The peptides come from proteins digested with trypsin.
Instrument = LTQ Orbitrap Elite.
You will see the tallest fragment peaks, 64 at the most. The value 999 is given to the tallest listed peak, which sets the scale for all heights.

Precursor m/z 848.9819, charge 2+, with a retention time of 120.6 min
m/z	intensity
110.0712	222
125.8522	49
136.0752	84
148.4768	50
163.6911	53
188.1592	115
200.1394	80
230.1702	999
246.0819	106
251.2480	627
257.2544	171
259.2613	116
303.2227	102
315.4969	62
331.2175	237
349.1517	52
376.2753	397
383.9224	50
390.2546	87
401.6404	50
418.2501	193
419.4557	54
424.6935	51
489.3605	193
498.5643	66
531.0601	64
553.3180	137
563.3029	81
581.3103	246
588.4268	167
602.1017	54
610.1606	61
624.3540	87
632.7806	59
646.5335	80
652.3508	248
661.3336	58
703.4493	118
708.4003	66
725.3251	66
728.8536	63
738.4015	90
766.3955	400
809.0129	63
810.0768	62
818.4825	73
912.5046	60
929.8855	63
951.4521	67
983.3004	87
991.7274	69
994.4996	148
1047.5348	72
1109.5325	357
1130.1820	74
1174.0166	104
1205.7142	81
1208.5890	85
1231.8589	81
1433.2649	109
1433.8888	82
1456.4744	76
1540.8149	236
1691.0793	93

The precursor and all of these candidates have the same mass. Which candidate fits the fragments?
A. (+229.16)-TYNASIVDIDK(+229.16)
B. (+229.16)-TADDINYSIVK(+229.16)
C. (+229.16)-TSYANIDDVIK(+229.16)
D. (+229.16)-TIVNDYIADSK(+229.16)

C. b and y ions matched to peaks: 4 for A, 4 for B, 13 for C and 2 for D.

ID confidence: 99%
Identified fragments: 376.2753: y1; 489.3605: y2; 588.4268: y3; 703.4493: y4; 818.4825: y5; 331.2175: b1; 418.2501: b2; 581.3103: b3; 652.3508: b4; 766.3955: b5; 994.4996: b7; 1109.5325: b8; 1208.5890: b9; 563.3029: b3-18; 303.2227: a1; 390.2546: a2; 553.3180: a3; 624.3540: a4; 738.4015: a5; 349.1517: internal-YAN; 136.0752: Y immonium; 230.1702: tag ion